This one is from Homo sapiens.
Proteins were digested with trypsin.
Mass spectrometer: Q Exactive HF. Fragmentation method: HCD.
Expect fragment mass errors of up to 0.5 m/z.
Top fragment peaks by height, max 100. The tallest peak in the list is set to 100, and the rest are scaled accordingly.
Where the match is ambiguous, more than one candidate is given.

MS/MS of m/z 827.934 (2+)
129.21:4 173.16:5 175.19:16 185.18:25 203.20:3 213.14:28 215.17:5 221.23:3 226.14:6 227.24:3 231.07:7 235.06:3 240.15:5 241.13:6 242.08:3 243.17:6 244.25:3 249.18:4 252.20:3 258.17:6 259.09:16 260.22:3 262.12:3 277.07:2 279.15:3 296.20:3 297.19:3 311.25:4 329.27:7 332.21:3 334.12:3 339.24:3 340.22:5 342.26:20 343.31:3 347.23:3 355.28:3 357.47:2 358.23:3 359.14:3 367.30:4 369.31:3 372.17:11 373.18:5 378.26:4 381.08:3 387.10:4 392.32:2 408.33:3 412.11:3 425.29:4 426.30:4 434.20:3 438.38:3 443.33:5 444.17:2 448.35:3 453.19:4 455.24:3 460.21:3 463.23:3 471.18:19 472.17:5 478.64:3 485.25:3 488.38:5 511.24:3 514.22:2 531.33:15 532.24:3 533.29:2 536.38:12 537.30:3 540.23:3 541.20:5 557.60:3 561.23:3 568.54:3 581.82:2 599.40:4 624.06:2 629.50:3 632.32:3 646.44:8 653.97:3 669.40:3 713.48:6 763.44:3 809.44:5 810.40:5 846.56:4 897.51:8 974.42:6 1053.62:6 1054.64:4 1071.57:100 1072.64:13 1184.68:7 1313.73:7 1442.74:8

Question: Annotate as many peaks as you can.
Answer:
* 175.19 = y1
* 531.33 = y4
* 646.44 = y5
* 974.42 = y8
* 1071.57 = y9
* 536.38 = y9(2+)
* 1184.68 = y10
* 1313.73 = y11
* 1442.74 = y12
* 213.14 = b2
* 342.26 = b3
* 471.18 = b4
* 809.44 = b7
* 1053.62 = y9-18
* 453.19 = b4-18
* 185.18 = a2
* 443.33 = a4
* 472.17 = b4 M+1
* 532.24 = y4 M+1
* 1072.64 = y9 M+1

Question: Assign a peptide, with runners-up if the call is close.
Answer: VIEEIPQAEDKLDR
Estimated confidence: very high
Also possible: none

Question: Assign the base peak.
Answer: The annotation at m/z 1071.57 is y9, which stands for the last 9 residues (PQAEDKLDR), charge 1+.

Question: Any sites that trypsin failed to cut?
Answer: The missed-cleavage count is 1, with no cut after K11.

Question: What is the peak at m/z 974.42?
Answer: The peak at m/z 974.42 is assigned to y8, which represents the last 8 residues (QAEDKLDR), charge 1+.

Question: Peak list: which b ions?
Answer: b2, b3, b4 and b7.